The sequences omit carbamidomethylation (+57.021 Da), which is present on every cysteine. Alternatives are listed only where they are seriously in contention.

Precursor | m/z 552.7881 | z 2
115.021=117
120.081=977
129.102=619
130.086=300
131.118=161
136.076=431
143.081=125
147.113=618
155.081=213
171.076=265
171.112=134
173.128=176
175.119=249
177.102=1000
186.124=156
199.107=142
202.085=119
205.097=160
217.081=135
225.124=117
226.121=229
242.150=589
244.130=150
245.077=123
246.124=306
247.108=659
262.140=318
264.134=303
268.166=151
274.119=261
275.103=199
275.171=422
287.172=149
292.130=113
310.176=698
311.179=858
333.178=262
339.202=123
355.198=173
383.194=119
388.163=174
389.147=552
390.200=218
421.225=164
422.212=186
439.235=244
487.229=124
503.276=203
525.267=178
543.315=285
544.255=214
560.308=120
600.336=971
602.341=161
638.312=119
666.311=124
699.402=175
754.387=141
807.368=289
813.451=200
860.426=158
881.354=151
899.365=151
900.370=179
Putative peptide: QYNVGPLAS[Formyl]K - 90%
Theoretical neutral mass: 1103.5611 Da
Organism: Mus musculus
Residues the ladder does not order: Q1-Y2, P6-L7
Labelled peaks:
129.102	y1-H2O
130.086	y1-NH3
136.076	immonium Y
147.113	y1
244.130	y2-H2O
262.140	y2
264.134	a2
268.166	internal GPL
274.119	b2-H2O
275.103	b2-NH3
292.130	b2
333.178	y3
339.202	internal GPLA
388.163	b3-H2O
389.147	b3-NH3
487.229	b4-H2O
543.315	y5
544.255	b5-H2O
600.336	y6
699.402	y7
754.387	b7-H2O
813.451	y8

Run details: Taxon: Mus musculus. Sample details: material: liver extracellular matrix scaffold; genotype: wild type (Mfap2+/+ littermate); treatment: carbon tetrachloride (CCl4) injection; time: 8 weeks of CCl4; extract: decellularized insoluble matrix, in-solution digest. Digestion was done with trypsin. Fragmentation was carried out by HCD, with LTQ Orbitrap Elite as the instrument.